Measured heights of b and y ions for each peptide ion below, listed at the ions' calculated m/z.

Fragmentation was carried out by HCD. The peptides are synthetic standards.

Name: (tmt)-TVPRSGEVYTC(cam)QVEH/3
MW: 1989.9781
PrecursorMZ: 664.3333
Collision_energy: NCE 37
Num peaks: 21
156.077 100 y1
285.119 16 y2
331.218 6 b1
342.224 3 b4^2
384.188 4 y3
430.286 11 b2
478.772 12 b7^2
528.306 16 b8^2
609.838 21 b9^2
660.361 21 b10^2
672.277 1 y5
740.377 21 b11^2
773.325 1 y6
804.406 38 b12^2
853.940 9 b13^2
918.462 8 b14^2
956.536 2 b7
1055.605 2 b8
1218.668 2 b9
1319.716 2 b10
1479.746 1 b11

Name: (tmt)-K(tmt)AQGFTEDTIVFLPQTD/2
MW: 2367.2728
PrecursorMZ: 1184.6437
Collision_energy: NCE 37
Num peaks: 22
134.045 3 y1
235.092 1 y2
363.151 3 y3
460.204 21 y4
573.288 3 y5
587.428 10 b1
658.465 5 b2
668.369 69 b8^2
718.893 100 b9^2
775.435 44 b10^2
786.524 6 b3
824.969 22 b11^2
843.545 3 b4
898.503 2 b12^2
990.614 4 b5
1091.661 2 b6
1220.704 2 b7
1335.731 10 b8
1436.779 5 b9
1549.863 4 b10
1648.931 2 b11
1796.000 1 b12

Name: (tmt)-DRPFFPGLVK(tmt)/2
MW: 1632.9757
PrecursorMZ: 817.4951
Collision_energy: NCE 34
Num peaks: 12
345.197 14 b1
376.276 61 y1
475.344 15 y2
501.298 40 b2
580.327 4 b8^2
629.861 6 b9^2
645.400 100 y9^2
742.502 40 y5
889.571 6 y6
892.488 9 b5
1133.692 40 y8
1258.715 16 b9

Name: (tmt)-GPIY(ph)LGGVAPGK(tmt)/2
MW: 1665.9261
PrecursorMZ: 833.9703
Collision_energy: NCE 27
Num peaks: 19
287.192 24 b1
376.276 14 y1
433.297 3 y2
497.328 9 b3
530.350 100 y3
601.387 39 y4
690.878 11 y11^2
700.456 4 y5
740.358 13 b4
757.477 6 y6
814.498 15 y7
853.442 16 b5
910.464 6 b6
927.582 9 y8
967.485 6 b7
1066.554 27 b8
1137.591 59 b9
1291.665 3 b11
1380.749 8 y11